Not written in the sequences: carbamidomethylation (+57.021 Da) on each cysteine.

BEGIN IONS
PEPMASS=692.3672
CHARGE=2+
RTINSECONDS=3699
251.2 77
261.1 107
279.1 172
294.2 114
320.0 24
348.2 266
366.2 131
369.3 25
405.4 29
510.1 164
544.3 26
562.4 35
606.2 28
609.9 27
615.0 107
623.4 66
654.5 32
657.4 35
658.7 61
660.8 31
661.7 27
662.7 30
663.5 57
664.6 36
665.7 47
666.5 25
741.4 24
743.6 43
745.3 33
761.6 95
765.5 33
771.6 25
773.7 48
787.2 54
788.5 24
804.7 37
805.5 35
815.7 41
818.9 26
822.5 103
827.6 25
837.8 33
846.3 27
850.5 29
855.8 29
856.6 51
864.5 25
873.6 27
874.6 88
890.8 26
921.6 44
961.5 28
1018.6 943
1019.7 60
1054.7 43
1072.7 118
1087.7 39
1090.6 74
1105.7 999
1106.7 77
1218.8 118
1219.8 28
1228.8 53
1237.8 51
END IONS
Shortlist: {"[+27.9949]-HISPVQALSEFK": "likely, 80%"}
Annotated peaks: 251.2 a2; 261.1 b2-H2O; 279.1 b2; 294.2 y2; 348.2 b3-H2O; 366.2 b3; 405.4 y3-H2O; 510.1 y9++ or y4; 562.4 b5; 623.4 y5; 743.6 b7-H2O; 761.6 b7; 822.5 y7; 856.6 b8-H2O; 874.6 b8; 921.6 y8; 961.5 b9; 1018.6 y9; 1019.7 y9 isotope; 1072.7 b10-H2O; 1087.7 y10-H2O; 1090.6 b10; 1105.7 y10; 1106.7 y10 isotope; 1218.8 y11; 1237.8 b11

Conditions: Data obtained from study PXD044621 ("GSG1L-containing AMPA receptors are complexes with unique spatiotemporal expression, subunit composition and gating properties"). Sample organism: Rattus norvegicus. Conditions of this sample: material: brain membranes; extract: affinity purified protein complexes, in-gel tryptic digest. The protein sample was treated with trypsin for digestion. Acquisition was done on LTQ Orbitrap Elite. Expect fragment mass errors of up to 0.5 m/z.